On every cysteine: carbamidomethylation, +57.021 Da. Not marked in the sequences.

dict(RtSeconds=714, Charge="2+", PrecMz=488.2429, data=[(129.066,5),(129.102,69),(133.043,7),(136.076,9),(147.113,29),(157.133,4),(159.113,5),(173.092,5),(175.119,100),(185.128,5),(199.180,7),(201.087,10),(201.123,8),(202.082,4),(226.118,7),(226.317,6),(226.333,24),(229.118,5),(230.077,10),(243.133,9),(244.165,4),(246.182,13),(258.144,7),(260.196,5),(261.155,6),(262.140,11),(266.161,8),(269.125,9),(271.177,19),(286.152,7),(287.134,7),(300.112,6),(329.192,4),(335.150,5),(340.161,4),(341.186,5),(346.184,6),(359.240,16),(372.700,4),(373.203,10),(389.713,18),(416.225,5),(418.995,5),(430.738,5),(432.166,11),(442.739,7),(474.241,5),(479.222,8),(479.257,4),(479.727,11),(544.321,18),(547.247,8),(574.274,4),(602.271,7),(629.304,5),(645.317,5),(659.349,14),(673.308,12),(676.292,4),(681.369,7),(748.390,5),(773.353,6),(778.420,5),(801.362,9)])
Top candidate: CRDGLAQR, probability 0.98
Calculated mass: 974.4716 Da | Precursor error: -0.4 ppm | Protein match: Brevican core protein (Bcan, P55068) | Taxon: Rattus norvegicus | Observed mass: 974.471 Da | Residues the ladder does not order: C1-R2, G4-L5
Annotated peaks: 175.12 -> y1; 544.32 -> y5; 659.35 -> y6; 432.17 -> b3; 602.27 -> b5; 673.31 -> b6; 801.36 -> b7; 286.15 -> y2-NH3; 300.11 -> b2-NH3; 133.04 -> a1; 574.27 -> a5; 645.32 -> a6; 479.73 -> prec-NH3^2

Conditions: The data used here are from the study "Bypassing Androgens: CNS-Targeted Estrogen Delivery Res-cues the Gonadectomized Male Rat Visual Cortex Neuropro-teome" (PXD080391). Sample species: Rattus norvegicus. The sample: strain: Brown Norway; material: visual cortex; treatment: orchiectomy. Digestion enzyme: trypsin. Instrument = Orbitrap Exploris 480.